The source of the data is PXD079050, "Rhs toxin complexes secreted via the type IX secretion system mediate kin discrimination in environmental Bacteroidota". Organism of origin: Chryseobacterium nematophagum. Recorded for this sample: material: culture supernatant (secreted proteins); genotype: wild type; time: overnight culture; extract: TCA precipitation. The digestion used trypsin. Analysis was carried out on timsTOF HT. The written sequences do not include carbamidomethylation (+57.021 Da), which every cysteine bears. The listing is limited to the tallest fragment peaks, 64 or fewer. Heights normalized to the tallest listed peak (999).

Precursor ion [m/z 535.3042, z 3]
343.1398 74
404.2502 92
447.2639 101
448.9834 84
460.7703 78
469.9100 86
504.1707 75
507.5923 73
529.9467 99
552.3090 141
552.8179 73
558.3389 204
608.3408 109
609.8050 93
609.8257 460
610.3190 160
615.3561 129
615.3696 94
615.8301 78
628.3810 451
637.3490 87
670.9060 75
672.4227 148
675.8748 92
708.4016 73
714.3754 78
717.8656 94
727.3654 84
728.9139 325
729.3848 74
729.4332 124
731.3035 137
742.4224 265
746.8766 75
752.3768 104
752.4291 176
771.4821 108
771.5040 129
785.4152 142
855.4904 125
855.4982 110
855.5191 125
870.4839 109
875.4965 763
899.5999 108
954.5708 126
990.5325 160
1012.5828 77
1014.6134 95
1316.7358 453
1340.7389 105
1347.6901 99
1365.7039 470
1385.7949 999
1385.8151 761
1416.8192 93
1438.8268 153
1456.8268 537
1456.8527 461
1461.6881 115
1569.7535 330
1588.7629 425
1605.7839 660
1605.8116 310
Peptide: FAGVNTDKVIIGELK - high, 99%
PTMs: none; Precursor error: -4.6 ppm; Explained intensity: 23%; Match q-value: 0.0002; Source protein: M13 family peptidase (D1632_14280, A0A3M7LC85); Protein positions: 289-303; Protein's organism: Chryseobacterium nematophagum; Measured neutral mass: 1602.891 Da; Residues whose order the peaks leave open: G3-V4, I10-G12, E13-K15
Fragment ions: 558.34 is y10(2+), 608.34 is b12(2+), 615.36 is y11(2+), 672.42 is y6, 728.91 is y14(2+), 771.50 is y7, 899.60 is y8, 1014.61 is y9, 1385.79 is y13, 1438.83 is y14-H2O, 1456.83 is y14